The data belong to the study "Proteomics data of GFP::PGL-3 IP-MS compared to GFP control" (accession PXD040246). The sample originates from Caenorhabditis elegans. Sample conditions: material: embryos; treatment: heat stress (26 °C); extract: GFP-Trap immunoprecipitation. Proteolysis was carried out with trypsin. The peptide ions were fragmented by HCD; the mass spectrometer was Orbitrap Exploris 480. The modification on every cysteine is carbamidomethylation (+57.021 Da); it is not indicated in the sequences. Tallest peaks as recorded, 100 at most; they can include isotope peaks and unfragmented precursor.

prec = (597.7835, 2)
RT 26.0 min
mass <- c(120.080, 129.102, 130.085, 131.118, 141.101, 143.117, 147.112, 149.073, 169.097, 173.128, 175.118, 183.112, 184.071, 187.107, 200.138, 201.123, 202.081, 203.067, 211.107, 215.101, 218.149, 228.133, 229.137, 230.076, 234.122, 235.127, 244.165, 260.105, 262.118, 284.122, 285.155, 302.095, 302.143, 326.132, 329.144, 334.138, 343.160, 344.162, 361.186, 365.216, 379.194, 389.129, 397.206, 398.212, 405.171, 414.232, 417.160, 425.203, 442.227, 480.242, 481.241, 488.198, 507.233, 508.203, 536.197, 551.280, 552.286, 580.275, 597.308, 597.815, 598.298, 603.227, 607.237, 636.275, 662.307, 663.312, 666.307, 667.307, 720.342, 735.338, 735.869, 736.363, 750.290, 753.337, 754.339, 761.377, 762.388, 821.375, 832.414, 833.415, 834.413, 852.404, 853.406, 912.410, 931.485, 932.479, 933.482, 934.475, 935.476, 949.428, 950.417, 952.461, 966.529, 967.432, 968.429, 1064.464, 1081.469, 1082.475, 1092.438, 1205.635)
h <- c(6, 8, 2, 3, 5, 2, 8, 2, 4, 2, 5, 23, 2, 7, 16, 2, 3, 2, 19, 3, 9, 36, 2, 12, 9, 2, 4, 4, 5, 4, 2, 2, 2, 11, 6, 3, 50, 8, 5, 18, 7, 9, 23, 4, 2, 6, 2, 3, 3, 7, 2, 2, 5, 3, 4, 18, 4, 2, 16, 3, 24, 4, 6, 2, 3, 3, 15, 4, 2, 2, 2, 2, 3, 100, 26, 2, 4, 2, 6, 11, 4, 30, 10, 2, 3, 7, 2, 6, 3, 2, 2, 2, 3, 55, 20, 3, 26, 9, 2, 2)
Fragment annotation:
imm. F 120.08
y1-H2O 129.10
y1-NH3 130.09
y1 147.11
internal VS-H2O 169.10
internal VS 187.11
a2 200.14
y2-NH3 201.12
internal ND-CO 202.08
internal SD 203.07
b2-NH3 211.11
internal DV 215.10
y2 218.15
b2 228.13
b2 13C 229.14
internal ND 230.08
internal DAD 302.10
b3-NH3 326.13
internal NDV 329.14
internal ADF 334.14
b3 343.16
b3 13C 344.16
y3 365.22
internal SDAD 389.13
internal ADFA 405.17
a4 414.23
internal DVSD 417.16
b4-NH3 425.20
b4 442.23
y4 480.24
y4 13C 481.24
y5 551.28
y5 13C 552.29
y6 666.31
y6 13C 667.31
y7 753.34
y7 13C 754.34
y8 852.40
y8 13C 853.41
y9-H2O 949.43
y9 967.43
y9 13C 968.43
y10 1081.47
y10 13C 1082.48
Sequences that fit:
1) LNDVSDADFAK | high, 99%
Modifications: none
Chemical formula: C51H79N13O20
Monoisotopic mass: 1193.5564 Da
Mass error: -3.3 ppm
Explained intensity: 69%
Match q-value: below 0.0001
Protein match: Ubiquitin carboxyl-terminal hydrolase 7 (math-33, Q7JKC3)
Location: 1063-1073
Species: Caenorhabditis elegans
Neutral mass: 1193.552 Da
Order not shown by the fragments: none